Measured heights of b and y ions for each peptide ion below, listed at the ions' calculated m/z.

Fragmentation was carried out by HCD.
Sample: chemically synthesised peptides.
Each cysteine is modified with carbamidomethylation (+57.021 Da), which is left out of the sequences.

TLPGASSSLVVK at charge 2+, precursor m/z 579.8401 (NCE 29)
147.113/2 "y1"
215.139/5 "b2"
246.181/1 "y2"
472.774/100 "y10(2+)"
632.398/1 "y6"
719.430/3 "y7"
790.467/3 "y8"
847.488/7 "y9"
944.541/15 "y10"

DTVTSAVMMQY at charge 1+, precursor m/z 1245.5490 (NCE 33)
182.081/5 "y1"
217.082/26 "b2"
310.140/28 "y2"
316.150/37 "b3"
417.198/60 "b4"
441.180/14 "y3"
504.230/14 "b5"
572.221/2 "y4"
575.267/100 "b6"
674.336/84 "b7"
805.376/16 "b8"

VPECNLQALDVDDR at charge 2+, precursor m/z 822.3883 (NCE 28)
175.119/10 "y1"
197.128/10 "b2"
290.146/30 "y2"
326.171/7 "b3"
405.173/10 "y3"
486.202/7 "b4"
504.241/20 "y4"
600.245/7 "b5"
619.268/20 "y5"
713.329/10 "b6"
732.352/17 "y6"
772.854/100 "y13(2+)"
803.389/37 "y7"
841.387/10 "b7"
912.424/3 "b8"
931.448/27 "y8"
1025.508/3 "b9"
1044.532/13 "y9"
1140.535/7 "b10"
1158.575/13 "y10"
1318.606/13 "y11"
1354.631/3 "b12"
1447.648/10 "y12"

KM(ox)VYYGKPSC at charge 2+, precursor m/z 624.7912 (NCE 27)
179.048/19 "y1"
266.081/10 "y2"
276.138/19 "b2"
363.133/100 "y3"
375.206/14 "b3"
492.255/10 "b8(2+)"
535.771/10 "b9(2+)"
538.269/14 "b4"
548.250/24 "y5"
560.744/10 "y9(2+)"
701.333/14 "b5"
711.313/24 "y6"
758.354/5 "b6"
874.376/29 "y7"
886.449/29 "b7"
973.445/33 "y8"
1120.480/24 "y9"

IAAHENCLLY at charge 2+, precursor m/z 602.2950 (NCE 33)
182.081/47 "y1"
185.128/4 "b2"
295.165/27 "y2"
318.659/3 "b6(2+)"
393.224/10 "b4"
398.674/28 "b7(2+)"
455.216/2 "b8(2+)"
522.267/13 "b5"
636.310/22 "b6"
796.341/100 "b7"
909.425/59 "b8"
1022.509/9 "b9"

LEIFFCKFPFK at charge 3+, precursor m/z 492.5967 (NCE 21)
147.113/2 "y1"
243.134/32 "b2"
356.218/2 "b3"
391.234/4 "y3"
487.252/8 "y7(2+)"
538.302/3 "y4"
560.786/23 "y8(2+)"
617.328/100 "y9(2+)"
666.397/1 "y5"
681.849/42 "y10(2+)"
826.428/3 "y6"
973.496/4 "y7"

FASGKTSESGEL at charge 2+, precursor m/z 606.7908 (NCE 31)
132.102/37 "y1"
219.113/100 "b2"
261.145/5 "y2"
306.145/30 "b3"
318.166/3 "y3"
363.166/23 "b4"
405.198/3 "y4"
476.722/3 "b10(2+)"
491.261/4 "b5"
497.738/1 "y10(2+)"
541.243/7 "b11(2+)"
592.309/4 "b6"
621.273/2 "y6"
679.341/3 "b7"
722.320/2 "y7"
808.384/9 "b8"
850.415/2 "y8"
895.416/6 "b9"
907.437/10 "y9"
952.437/18 "b10"
994.469/59 "y10"
1065.506/13 "y11"
1081.480/21 "b11"

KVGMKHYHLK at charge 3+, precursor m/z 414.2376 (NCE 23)
147.113/22 "y1"
260.197/5 "y2"
272.667/5 "b5(2+)"
341.197/8 "b6(2+)"
349.193/29 "y5(2+)"
397.256/5 "y3"
416.233/5 "b4"
478.760/5 "y7(2+)"
491.258/6 "b8(2+)"
507.271/70 "y8(2+)"
544.328/13 "b5"
547.800/22 "b9(2+)"
556.805/100 "y9(2+)"
560.319/19 "y4"
697.378/16 "y5"

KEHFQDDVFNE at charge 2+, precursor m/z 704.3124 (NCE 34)
148.060/39 "y1"
258.145/10 "b2"
262.103/47 "y2"
335.669/2 "b5(2+)"
393.182/7 "b6(2+)"
395.204/30 "b3"
409.172/8 "y3"
450.696/100 "b7(2+)"
500.230/35 "b8(2+)"
542.272/18 "b4"
573.764/10 "b9(2+)"
623.267/2 "y5"
670.331/11 "b5"
785.358/16 "b6"
900.385/64 "b7"
999.453/66 "b8"
1146.521/25 "b9"